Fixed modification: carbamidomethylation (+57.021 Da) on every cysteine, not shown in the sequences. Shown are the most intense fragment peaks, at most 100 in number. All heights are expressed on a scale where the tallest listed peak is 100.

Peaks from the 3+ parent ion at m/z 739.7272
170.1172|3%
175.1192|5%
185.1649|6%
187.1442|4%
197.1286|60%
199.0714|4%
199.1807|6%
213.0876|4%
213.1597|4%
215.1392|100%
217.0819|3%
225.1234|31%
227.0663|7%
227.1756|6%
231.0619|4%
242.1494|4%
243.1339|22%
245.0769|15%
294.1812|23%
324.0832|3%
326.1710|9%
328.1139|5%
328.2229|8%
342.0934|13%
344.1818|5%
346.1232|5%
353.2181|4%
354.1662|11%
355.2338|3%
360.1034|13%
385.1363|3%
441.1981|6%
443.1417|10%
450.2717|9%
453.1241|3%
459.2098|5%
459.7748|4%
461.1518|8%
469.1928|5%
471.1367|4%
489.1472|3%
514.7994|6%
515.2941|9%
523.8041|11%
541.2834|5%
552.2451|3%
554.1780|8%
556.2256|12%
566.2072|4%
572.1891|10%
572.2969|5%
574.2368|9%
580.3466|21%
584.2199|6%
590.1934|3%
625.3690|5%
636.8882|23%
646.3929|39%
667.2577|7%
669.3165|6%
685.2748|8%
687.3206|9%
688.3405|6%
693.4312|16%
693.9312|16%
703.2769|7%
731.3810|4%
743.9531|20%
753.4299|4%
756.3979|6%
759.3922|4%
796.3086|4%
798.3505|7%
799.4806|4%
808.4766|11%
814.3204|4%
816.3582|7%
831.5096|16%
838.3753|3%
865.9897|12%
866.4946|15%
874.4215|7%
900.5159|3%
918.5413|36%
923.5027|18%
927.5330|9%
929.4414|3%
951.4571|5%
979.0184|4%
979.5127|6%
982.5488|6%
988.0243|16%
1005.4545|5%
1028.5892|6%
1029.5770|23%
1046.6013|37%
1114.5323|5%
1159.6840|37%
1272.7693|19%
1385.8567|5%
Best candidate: ELEDDETLLIQSGKPVGVFK
How sure: 99%
Other candidates: -
Mods: none | Elemental formula: C99H161N23O34 | Monoisotopic mass: 2216.1576 Da | Precursor error: +1.0 ppm | Share of listed intensity explained: 75% | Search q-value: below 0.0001 | From protein: Urocanate hydratase (hutU, Q7N295) | Protein positions: 75-94 | Protein's organism: Photorhabdus laumondii
Peak labels:
197.13	y3^2+
199.18	int LL-CO
215.14	a2
217.08	int ED-CO
225.12	b2-H2O
227.07	int ED-H2O
227.18	int LL
231.06	int DD
242.15	int IQ
243.13	b2
245.08	int ED
294.18	y2
328.11	int DET-H2O
328.22	int TLL
342.09	int EDD-H2O
344.18	a3
346.12	int DET
353.22	int PVGV
354.17	b3-H2O
355.23	int LIQ
360.10	int EDD
450.27	y4
459.21	int DETL
459.77	y9^2+
461.15	int DDET
469.19	b4-H2O
489.15	int EDDE
514.80	y10-H2O^2+
515.29	y10-NH3^2+
523.80	y10^2+
580.35	y11^2+
584.22	b5-H2O
636.89	y12^2+
646.39	y6
693.43	y13^2+
693.93	y13^2+ isotope
743.95	y14^2+
808.48	y15^2+
831.51	y8
865.99	y16^2+
866.49	y16^2+ isotope
918.54	y9
923.50	y17^2+
979.02	y18-H2O^2+
979.51	y18-NH3^2+
988.02	y18^2+
1028.59	y10-H2O
1029.58	y10-NH3
1046.60	y10
1159.68	y11
1272.77	y12
1385.86	y13

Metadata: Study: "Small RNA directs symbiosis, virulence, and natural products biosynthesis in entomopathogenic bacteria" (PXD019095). Species: Photorhabdus laumondii. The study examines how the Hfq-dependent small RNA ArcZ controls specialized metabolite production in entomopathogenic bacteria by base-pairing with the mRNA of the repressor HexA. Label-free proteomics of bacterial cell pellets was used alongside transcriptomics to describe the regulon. The enzyme used for digestion was trypsin. Instrument | Q Exactive.